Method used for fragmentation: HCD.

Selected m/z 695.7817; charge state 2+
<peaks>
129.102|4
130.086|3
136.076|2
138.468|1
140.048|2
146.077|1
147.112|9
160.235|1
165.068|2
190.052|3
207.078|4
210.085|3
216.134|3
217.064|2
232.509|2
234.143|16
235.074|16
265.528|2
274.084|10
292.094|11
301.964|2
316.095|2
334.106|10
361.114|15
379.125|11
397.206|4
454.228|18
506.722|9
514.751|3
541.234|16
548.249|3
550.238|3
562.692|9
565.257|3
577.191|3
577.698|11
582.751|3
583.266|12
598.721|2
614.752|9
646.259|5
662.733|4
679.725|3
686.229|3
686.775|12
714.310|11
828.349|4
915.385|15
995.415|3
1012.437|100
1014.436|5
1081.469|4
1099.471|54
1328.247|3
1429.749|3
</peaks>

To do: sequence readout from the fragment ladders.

The precursor's neutral mass is 1389.549 Da, given m/z 695.7817 and charge 2+.

The y series is read from the C-terminus and starts from water plus a proton (19.018):
y1 147.112: +128.094 = K
y2 234.143: +87.031 = S
y3 397.206: +163.063 = Y
y4 454.228: +57.022 = G
y5 583.266: +129.038 = E
y6 714.310: +131.044 = M
y7 828.349: +114.039 = N
y8 915.385: +87.036 = S
y9 1012.437: +97.052 = P
y10 1099.471: +87.034 = S
What is left from the last y ion to MH+: 291.09 = tentatively C(+57.02) + M, order unknown

b series (read from the N-terminus; start 1.007, a proton):
b? 292.094: +291.087 = tentatively C(+57.02) + M, order unknown
b? 379.125: +87.031 = S

Partial sequence: <291.087>SPSNMEGYSK.

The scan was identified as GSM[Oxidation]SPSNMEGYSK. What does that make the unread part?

Gap 291.087 -> GSM[Oxidation] (291.089)
Calculated mass 1389.554 Da; observed 1389.549 Da.

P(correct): 99%
Peaks accounted for: 129.102 [y1-H2O], 130.086 [y1-NH3], 136.076 [imm. Y], 147.112 [y1], 207.078 [int. SM[Oxidation]-CO], 216.134 [y2-H2O], 217.064 [int. SM[Oxidation]-H2O], 234.143 [y2], 235.074 [int. SM[Oxidation]], 274.084 [b3-H2O], 292.094 [b3], 361.114 [b4-H2O], 379.125 [b4], 397.206 [y3], 454.228 [y4], 506.722 [y9++], 541.234 [y10-H2O++], 550.238 [y10++], 565.257 [y5-H2O], 583.266 [y5], 614.752 [y11-H2O++], 686.775 [p-H2O++], 714.310 [y6], 828.349 [y7], 915.385 [y8], 995.415 [y9-NH3], 1012.437 [y9], 1099.471 [y10]